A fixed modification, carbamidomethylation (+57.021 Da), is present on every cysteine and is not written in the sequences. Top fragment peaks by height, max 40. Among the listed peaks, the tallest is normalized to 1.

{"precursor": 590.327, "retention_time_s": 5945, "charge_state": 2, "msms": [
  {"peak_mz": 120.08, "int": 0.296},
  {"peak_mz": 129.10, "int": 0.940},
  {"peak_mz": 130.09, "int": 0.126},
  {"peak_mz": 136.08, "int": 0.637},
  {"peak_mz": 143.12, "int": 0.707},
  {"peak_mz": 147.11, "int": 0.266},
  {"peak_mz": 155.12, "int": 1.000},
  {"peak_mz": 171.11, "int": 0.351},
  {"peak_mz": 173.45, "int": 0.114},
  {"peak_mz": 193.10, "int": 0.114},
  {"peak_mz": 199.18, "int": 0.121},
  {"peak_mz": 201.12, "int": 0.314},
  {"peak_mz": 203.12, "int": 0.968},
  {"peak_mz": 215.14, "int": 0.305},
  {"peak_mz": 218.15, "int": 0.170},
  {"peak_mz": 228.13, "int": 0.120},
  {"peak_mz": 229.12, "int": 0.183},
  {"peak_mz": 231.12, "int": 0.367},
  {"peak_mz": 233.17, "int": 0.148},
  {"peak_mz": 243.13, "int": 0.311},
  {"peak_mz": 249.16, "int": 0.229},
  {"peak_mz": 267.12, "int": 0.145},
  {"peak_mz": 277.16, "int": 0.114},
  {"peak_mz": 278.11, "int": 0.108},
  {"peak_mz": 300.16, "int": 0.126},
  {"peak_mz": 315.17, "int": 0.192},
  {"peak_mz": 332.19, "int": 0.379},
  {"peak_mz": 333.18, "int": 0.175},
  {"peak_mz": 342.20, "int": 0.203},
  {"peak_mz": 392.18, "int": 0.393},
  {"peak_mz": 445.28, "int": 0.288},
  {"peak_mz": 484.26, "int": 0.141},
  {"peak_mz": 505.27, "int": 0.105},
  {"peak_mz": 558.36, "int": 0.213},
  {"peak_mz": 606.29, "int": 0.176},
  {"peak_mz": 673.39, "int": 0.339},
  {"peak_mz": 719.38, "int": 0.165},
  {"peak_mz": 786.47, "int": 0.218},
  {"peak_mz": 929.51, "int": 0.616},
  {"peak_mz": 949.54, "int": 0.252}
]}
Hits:
1. VMYLDILNAK (prob. 0.99)
Modifications: none | Molecular formula: C54H90N12O15S | Theoretical neutral mass: 1178.6369 Da | Matched intensity: 52% | Source protein: Endonuclease MutS2 (mutS2, Q8RIK8) | Protein positions: 270-279 | Precursor neutral mass: 1178.639 Da
Annotation:
129.10,y1-H2O
130.09,y1-NH3
136.08,Y immonium
147.11,y1
201.12,y2-NH3
203.12,a2
218.15,y2
231.12,b2
315.17,y3-NH3
332.19,y3
342.20,int LDI
392.18,int YLD
445.28,y4
505.27,int YLDI
558.36,y5
673.39,y6
786.47,y7
949.54,y8

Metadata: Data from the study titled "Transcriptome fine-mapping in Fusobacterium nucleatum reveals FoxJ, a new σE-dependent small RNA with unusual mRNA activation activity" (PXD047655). The sample material stems from Fusobacterium nucleatum subsp. nucleatum ATCC 23726. Experimental condition: strain: ATCC 23726; material: cells; genome: NZ_CP028109.1. Digestion of the proteins employed trypsin. Mass spectrometer: Orbitrap Fusion. Fragmentation method: HCD.